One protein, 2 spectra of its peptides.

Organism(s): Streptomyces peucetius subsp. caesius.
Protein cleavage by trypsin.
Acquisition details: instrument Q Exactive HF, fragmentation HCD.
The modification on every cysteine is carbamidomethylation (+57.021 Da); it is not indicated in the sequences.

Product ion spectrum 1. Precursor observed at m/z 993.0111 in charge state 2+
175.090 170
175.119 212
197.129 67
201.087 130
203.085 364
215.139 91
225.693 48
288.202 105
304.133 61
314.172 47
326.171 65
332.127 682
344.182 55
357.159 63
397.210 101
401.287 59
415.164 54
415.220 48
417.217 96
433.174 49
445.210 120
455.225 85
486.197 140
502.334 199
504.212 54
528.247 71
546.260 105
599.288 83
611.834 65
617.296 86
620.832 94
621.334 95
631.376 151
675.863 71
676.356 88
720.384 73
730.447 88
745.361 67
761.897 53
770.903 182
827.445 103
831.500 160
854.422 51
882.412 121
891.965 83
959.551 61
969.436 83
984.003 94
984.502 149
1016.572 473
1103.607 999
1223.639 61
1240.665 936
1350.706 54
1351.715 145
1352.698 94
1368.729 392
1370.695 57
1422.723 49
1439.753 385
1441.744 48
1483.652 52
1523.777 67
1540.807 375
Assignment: MAEITAQHSGQTVETIIR
Reliability: 99%
Peaks accounted for:
m/z 175.090: a2
m/z 175.119: y1
m/z 197.129: int. IT-H2O
m/z 201.087: int. AE
m/z 203.085: b2
m/z 215.139: int. IT
m/z 288.202: y2
m/z 304.133: a3
m/z 314.172: int. AEI
m/z 326.171: int. EIT-H2O
m/z 332.127: b3
m/z 344.182: int. EIT
m/z 401.287: y3
m/z 415.220: int. AEIT
m/z 417.217: a4
m/z 445.210: b4
m/z 502.334: y4
m/z 528.247: b5-H2O
m/z 546.260: b5
m/z 599.288: b6-H2O
m/z 611.834: y11-H2O^2
m/z 617.296: b6
m/z 620.832: y11^2
m/z 621.334: y11^2 iso1
m/z 631.376: y5
m/z 675.863: y12-H2O^2
m/z 676.356: y12-NH3^2
m/z 720.384: y13^2
m/z 730.447: y6
m/z 745.361: b7
m/z 761.897: y14-H2O^2
m/z 770.903: y14^2
m/z 827.445: y15^2
m/z 831.500: y7
m/z 854.422: a8
m/z 882.412: b8
m/z 891.965: y16^2
m/z 959.551: y8
m/z 969.436: b9
m/z 984.003: prec-H2O^2
m/z 984.502: prec-NH3^2
m/z 1016.572: y9
m/z 1103.607: y10
m/z 1223.639: y11-NH3
m/z 1240.665: y11
m/z 1350.706: y12-H2O
m/z 1368.729: y12
m/z 1422.723: y13-NH3
m/z 1439.753: y13
m/z 1523.777: y14-NH3
m/z 1540.807: y14

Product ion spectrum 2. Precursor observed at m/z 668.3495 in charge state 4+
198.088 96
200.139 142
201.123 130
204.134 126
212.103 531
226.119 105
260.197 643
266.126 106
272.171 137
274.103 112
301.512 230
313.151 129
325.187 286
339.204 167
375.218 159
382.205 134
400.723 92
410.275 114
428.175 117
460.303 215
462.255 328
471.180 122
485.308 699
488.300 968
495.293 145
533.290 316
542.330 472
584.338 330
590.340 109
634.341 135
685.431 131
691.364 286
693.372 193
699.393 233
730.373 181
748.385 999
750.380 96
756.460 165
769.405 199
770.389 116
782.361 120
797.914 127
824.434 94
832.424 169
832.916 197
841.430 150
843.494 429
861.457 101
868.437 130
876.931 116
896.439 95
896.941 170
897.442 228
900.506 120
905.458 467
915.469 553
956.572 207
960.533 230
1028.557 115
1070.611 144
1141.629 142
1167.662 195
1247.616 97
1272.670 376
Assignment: RFALPNTDILMHQGSAGLGGTASDIK
Reliability: 99%
Peaks accounted for:
m/z 212.103: int. PN
m/z 260.197: y2
m/z 266.126: int. HQ
m/z 274.103: int. ASD
m/z 313.151: int. PNT
m/z 325.187: int. LPN
m/z 375.218: b3
m/z 400.723: b7^2
m/z 428.175: int. PNTD
m/z 460.303: a4
m/z 462.255: y4
m/z 488.300: b4
m/z 533.290: y5
m/z 634.341: y6
m/z 691.364: y7
m/z 699.393: b6
m/z 730.373: y8-H2O
m/z 748.385: y8
m/z 769.405: b13^2
m/z 797.914: b14^2
m/z 832.424: b15-H2O^2
m/z 832.916: b15-NH3^2
m/z 841.430: b15^2
m/z 861.457: y9
m/z 868.437: b16-NH3^2
m/z 876.931: b16^2
m/z 896.439: b17-H2O^2
m/z 896.941: b17-NH3^2
m/z 897.442: b8-H2O
m/z 905.458: b17^2
m/z 915.469: b8
m/z 1028.557: b9
m/z 1141.629: b10
m/z 1272.670: b11

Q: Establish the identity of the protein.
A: ATP-dependent Clp protease proteolytic subunit (clpP, A0ABY6IHH4).

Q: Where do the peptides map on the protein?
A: RFALPNTDILMHQGSAGLGGTASDIK (109-134), MAEITAQHSGQTVETIIR (147-164).

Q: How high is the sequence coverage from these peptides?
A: Coverage by residue: 44 of 201 (22%).